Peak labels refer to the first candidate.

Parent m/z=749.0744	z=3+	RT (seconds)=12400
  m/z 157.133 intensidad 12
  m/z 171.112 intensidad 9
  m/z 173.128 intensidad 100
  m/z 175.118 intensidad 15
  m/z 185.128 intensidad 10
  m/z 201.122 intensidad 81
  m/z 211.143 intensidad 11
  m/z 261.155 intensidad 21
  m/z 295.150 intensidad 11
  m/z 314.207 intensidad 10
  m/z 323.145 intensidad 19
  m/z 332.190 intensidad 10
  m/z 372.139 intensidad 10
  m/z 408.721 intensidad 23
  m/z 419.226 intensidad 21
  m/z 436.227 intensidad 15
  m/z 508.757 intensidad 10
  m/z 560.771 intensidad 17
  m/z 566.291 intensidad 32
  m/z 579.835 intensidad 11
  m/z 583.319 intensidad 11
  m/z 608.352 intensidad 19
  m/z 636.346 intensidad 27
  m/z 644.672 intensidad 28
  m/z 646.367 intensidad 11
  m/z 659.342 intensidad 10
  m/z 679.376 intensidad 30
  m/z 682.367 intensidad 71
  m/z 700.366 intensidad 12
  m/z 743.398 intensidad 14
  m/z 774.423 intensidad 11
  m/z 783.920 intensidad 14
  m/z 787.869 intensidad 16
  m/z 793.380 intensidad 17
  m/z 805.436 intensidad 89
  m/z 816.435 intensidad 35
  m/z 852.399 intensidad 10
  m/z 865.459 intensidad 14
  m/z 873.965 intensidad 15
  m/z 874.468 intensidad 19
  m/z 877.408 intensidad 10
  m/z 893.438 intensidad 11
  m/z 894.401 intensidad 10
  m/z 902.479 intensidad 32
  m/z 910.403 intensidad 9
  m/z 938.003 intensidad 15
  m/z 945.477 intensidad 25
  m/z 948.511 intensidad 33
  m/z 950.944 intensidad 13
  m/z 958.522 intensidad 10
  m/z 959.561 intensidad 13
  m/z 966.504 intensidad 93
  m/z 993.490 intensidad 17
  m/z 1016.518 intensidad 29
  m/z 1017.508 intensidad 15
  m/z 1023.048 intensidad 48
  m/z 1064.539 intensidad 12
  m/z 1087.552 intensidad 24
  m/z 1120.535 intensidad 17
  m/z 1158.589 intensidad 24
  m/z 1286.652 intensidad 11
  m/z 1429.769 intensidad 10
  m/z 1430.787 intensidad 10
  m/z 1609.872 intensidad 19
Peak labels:
mz,ion
261.16,y3 +GGK
332.19,y4 +A
419.23,y5 +S
566.29,y6 +F
679.38,y7 +L
816.44,y8 +H
408.72,y8++
945.48,y9 +E
1016.52,y10 +A
508.76,y10++
1087.55,y11 +A
1158.59,y12 +A
1286.65,y13 +Q
700.37,y14++ +L
1609.87,y16 +PI
805.44,y16++
873.97,y17++ +H
902.48,y18++ +G
938.00,y19++ +A
966.50,y20++ +G
644.67,y20+++
1023.05,y21++ +I
682.37,y21+++
201.12,b2 +SL
314.21,b3 +I
636.35,b7
959.56,b10 +PIL
579.84,b12++ +QA
1429.77,b15 +AAE
783.92,b16++ +H
865.46,y17-NH3++
948.51,b19-H2O++
173.13,a2
608.35,a7
743.40,p-NH3+++
171.11,internal IG
211.14,internal PI
323.15,internal GAGH
874.47,y17++ 13C
Peptide matches:
1. SLIGAGHPILQAAAEHLFSAGGK 99%
Elemental formula: C101H161N29O29; Calculated mass: 2244.2015 Da; Precursor error: -0.1 ppm

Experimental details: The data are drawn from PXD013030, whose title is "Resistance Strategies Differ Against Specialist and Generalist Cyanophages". Protein digestion was performed with trypsin. For these measurements the instrument was Q Exactive and fragmentation was done by HCD.